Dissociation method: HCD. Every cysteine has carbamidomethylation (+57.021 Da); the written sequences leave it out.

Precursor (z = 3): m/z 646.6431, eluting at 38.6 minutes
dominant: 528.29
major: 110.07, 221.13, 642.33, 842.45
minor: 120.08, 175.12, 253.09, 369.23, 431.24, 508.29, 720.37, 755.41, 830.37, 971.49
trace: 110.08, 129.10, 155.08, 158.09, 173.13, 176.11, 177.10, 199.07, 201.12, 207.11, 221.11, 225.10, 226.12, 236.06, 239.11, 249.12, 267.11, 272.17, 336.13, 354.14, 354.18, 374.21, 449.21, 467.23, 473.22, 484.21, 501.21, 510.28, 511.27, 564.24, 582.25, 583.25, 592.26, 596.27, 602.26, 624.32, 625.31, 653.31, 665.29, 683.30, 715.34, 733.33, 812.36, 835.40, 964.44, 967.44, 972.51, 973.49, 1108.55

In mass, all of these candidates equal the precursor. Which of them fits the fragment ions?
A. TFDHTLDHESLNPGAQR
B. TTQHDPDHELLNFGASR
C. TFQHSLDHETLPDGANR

A.

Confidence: 99%
Annotated peaks: 528.29 [y5] | 221.13 [a2] | 642.33 [y6] | 842.45 [y8] | 110.07 [H immonium] | 175.12 [y1] | 253.09 [internal DH] | 431.24 [y4] | 755.41 [y7] | 830.37 [b7] | 971.49 [y9] | 120.08 [F immonium] | 511.27 [y5-17] | 249.12 [b2] | 467.23 [internal DHTL] | 239.11 [internal HT] | 625.31 [y6-17] | 336.13 [internal DHT-18] | 812.36 [b7-18] | 225.10 [internal DH-28] | 267.11 [internal HE] | 501.21 [b4] | 583.25 [b10-18^2] | 473.22 [a4] | 226.12 [internal PGA] | 374.21 [y3] | 354.18 [internal PGAQ] | 1108.55 [y10] | 173.13 [internal SL-28] | 602.26 [b5] | 158.09 [y1-17] | 715.34 [b6] | 592.26 [b10^2] | 201.12 [internal SL] | 967.44 [b8] | 484.21 [b8^2] | 155.08 [internal PG] | 354.14 [internal DHT]